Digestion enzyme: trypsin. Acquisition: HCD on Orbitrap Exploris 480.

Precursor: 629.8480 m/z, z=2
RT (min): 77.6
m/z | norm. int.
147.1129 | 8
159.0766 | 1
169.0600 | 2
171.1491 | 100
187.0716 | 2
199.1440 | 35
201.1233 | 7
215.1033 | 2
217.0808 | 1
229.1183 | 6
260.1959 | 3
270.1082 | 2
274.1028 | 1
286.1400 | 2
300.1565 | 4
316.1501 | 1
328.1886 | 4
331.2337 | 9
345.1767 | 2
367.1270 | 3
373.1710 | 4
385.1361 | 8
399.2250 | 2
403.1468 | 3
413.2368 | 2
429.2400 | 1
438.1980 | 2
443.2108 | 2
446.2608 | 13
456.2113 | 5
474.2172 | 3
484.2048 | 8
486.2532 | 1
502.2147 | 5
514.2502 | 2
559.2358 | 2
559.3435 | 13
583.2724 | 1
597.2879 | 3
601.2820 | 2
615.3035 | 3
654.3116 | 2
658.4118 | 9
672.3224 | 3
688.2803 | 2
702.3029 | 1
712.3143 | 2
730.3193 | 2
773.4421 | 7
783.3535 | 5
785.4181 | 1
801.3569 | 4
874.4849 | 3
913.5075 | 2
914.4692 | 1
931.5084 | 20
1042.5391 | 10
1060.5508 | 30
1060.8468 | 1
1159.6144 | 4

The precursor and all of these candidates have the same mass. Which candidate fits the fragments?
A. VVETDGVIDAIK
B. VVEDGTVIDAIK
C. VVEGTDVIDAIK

Selected: C, VVEGTDVIDAIK. How many b and y ions does each candidate match? 13 for A, 13 for B and 15 for C.

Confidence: confident
Annotated peaks: 147.1129: y1, 260.1959: y2, 331.2337: y3, 446.2608: y4, 559.3435: y5, 658.4118: y6, 773.4421: y7, 874.4849: y8, 931.5084: y9, 1060.5508: y10, 1159.6144: y11, 199.1440: b2, 328.1886: b3, 486.2532: b5, 601.2820: b6, 1042.5391: y10-H2O, 583.2724: b6-H2O, 171.1491: a2, 159.0766: int. GT, 169.0600: int. EG-H2O, 187.0716: int. EG, 201.1233: int. VE-CO, 215.1033: int. DV, 217.0808: int. TD, 229.1183: int. VE, 274.1028: int. GTD, 286.1400: int. VEG, 300.1565: int. IDA, 316.1501: int. TDV, 373.1710: int. GTDV, 399.2250: int. VIDA, 403.1468: int. EGTD, 413.2368: int. IDAI, 443.2108: int. DVID